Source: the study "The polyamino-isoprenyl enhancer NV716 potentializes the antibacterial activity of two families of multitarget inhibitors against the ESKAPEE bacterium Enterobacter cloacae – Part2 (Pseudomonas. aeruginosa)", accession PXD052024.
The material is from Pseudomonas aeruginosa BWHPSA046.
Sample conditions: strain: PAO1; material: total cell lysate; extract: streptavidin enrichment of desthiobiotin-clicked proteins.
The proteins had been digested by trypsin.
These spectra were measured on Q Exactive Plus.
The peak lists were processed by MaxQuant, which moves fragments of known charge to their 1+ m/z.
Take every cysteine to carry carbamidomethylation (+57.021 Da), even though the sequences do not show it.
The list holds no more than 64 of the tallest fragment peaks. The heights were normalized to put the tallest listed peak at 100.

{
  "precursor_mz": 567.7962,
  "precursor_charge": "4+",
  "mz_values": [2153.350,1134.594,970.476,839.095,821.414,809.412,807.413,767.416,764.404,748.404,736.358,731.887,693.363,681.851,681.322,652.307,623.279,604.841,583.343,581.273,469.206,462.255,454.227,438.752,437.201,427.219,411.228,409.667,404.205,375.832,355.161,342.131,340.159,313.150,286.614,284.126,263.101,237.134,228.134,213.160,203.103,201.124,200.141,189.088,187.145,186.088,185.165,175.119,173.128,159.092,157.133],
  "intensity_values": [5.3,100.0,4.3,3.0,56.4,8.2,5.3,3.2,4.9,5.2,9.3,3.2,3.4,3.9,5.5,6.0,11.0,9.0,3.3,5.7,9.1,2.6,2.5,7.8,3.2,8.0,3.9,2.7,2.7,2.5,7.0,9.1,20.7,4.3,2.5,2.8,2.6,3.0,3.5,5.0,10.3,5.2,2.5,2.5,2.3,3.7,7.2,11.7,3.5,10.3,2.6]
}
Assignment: HVAEADIAVDLGGAKPADSYLR [90%]
Formula: C99H158N28O33 | Theoretical neutral mass: 2267.1546 Da | Backbone bonds with an ion: 8 of 21 | Measured neutral mass: 2267.156 Da | Order taken from the database: H1-V2, A3-D6, D10-L11, G12-K15, P16-L21
Interpreted peaks:
y1 175.119
y7 821.414
y13(2+) 681.851
b2 237.134
b6 623.279
b7 736.358
b8 807.413
b8(2+) 404.205
b11 1134.594
b16-NH3(2+) 764.404
internal GGA 186.088
internal AK 200.141
internal LGG 228.134
internal PAD 284.126